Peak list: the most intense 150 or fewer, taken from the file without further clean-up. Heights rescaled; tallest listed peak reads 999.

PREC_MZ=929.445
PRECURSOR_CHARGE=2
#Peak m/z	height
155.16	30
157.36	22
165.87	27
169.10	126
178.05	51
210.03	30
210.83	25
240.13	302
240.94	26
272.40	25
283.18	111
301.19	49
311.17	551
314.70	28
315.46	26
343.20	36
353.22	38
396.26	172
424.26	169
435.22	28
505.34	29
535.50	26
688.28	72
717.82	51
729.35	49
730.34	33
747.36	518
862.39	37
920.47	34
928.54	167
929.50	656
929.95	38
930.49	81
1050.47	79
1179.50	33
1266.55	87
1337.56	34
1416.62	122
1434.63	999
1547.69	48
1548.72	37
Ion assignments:
435.22,y4
747.36,y8
862.39,y9
1050.47,y11
1179.50,y12
1266.55,y13
1337.56,y14
1434.63,y15
717.82,y15(2+)
1547.69,y16
169.10,b2
240.13,b3
311.17,b4
424.26,b5
729.35,y8-18
730.34,y8-17
1416.62,y15-18
283.18,a4
396.26,a5
353.22,AALP internal
Interpretation: PAAALPASESTDPASGSSNK
How sure: secure, 99%
Close rivals: -
Modifications: none
Formula: C76H124N22O32
Calculated mass: 1856.8752 Da
Bond coverage: 11 of 19
From protein: Terminal nucleotidyltransferase 4B (Tent4b, Q68ED3)
Residues: 61-80
Neutral mass: 1856.875 Da
Stretches of unproven order: P1-A2, S10-T11, P13-G16, S17-K20

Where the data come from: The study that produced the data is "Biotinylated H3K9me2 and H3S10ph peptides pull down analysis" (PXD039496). Organism of origin: Mus musculus. Sample details: strain: EGFP-SSC cell line; material: spermatogonial stem cell lysate; treatment: H3S10ph peptide bait; time: 48 h differentiation co-culture; extract: biotin-streptavidin peptide pull-down, on-bead digest. Protein digestion was performed with trypsin. Instrument: Orbitrap Fusion Lumos. The peak lists were processed by MaxQuant, which moves fragments of known charge to their 1+ m/z.